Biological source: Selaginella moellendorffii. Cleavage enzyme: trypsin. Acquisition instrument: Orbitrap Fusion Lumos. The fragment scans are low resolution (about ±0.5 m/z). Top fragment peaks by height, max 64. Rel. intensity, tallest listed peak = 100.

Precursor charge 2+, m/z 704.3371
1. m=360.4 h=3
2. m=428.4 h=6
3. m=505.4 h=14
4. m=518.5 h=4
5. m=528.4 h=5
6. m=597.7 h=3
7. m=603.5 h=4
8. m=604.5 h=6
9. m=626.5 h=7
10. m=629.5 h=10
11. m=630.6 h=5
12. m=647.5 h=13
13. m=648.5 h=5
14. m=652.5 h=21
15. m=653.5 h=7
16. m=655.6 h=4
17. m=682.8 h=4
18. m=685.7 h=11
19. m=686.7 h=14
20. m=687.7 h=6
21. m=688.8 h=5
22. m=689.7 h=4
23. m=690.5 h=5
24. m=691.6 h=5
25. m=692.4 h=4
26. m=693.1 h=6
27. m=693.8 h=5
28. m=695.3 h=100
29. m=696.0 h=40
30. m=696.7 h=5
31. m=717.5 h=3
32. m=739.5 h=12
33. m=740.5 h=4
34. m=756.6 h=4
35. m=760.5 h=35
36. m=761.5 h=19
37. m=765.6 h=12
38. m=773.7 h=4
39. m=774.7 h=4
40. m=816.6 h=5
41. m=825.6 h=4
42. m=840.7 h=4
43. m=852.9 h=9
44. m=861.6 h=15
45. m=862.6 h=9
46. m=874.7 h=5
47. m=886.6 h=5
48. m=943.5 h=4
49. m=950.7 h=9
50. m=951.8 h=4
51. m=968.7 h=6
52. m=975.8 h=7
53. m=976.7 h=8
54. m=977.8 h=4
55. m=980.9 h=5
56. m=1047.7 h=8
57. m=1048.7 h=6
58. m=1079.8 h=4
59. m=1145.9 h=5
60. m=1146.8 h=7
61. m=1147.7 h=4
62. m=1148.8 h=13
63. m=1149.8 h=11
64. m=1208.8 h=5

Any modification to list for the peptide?
No, none.

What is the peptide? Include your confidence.
QAEEGQIFGWSR (prob. 0.99)

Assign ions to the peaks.
p-18^2 = 695.3; y5 = 652.5; y4 = 505.4; y6 = 765.6; b7-17 = 739.5; y8 = 950.7; b10 = 1146.8; b6-17 = 626.5; y5 isotope = 653.5; b8-17 = 886.6; y10 = 1208.8; b7-17 isotope = 740.5; b10 isotope = 1147.7; y8 isotope = 951.8; y9 = 1079.8; b9-17 = 943.5; b7 = 756.6

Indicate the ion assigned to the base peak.
Ion p-18^2 is the peak at m/z 695.3: the whole peptide after loss of water.